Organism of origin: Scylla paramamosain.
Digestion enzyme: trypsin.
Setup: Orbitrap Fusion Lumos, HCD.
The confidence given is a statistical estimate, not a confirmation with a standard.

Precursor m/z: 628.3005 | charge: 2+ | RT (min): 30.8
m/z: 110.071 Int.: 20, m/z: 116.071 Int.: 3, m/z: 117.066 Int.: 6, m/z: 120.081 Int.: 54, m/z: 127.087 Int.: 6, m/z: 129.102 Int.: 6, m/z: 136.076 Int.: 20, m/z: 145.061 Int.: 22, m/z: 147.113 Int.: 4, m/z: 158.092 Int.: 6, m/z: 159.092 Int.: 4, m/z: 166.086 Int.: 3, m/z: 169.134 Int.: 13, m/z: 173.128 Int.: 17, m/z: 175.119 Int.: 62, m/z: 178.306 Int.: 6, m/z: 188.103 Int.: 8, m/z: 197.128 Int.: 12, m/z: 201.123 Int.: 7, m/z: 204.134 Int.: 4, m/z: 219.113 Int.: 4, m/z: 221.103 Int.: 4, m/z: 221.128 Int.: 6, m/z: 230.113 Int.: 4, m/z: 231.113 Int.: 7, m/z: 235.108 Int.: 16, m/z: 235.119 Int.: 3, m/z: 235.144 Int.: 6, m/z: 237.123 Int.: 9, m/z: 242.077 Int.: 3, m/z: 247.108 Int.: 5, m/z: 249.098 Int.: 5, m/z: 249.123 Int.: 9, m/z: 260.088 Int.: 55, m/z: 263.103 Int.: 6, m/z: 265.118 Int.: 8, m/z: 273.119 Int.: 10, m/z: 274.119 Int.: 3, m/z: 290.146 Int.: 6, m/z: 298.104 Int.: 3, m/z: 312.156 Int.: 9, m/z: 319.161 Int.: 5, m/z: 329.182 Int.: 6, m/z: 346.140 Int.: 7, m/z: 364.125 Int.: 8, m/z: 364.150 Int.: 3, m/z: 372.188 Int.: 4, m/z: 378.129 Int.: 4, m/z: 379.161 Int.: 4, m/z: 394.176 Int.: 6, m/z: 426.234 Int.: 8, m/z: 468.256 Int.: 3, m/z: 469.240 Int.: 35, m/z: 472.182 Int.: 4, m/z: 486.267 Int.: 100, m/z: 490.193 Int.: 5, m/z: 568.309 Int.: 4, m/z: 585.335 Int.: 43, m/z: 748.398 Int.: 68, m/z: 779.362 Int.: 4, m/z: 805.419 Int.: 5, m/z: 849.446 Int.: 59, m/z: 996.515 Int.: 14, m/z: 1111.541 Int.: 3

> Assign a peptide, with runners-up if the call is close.
SGDFTYVPVDR
Estimated confidence: very strong, 99%

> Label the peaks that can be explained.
[(117.07, "a2"), (120.08, "imm(F)"), (136.08, "imm(Y)"), (145.06, "b2"), (158.09, "y1-NH3"), (169.13, "internal VP-CO"), (175.12, "y1"), (197.13, "internal VP"), (221.13, "internal FT-CO"), (231.11, "internal FT-H2O"), (235.11, "internal DF-CO"), (237.12, "internal TY-CO"), (242.08, "b3-H2O"), (247.11, "internal TY-H2O"), (249.12, "internal FT"), (260.09, "b3"), (263.10, "internal DF"), (265.12, "internal TY"), (273.12, "y2-NH3"), (290.15, "y2"), (312.16, "internal PVD"), (346.14, "internal DFT-H2O"), (364.15, "internal DFT"), (372.19, "y3-NH3"), (468.26, "y4-H2O"), (469.24, "y4-NH3"), (486.27, "y4"), (490.19, "b5-H2O"), (568.31, "y5-NH3"), (585.34, "y5"), (748.40, "y6"), (849.45, "y7"), (996.52, "y8"), (1111.54, "y9")]

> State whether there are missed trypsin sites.
None.

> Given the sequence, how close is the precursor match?
Taking 628.3013 as the calculated m/z, the error equals -1.3 ppm.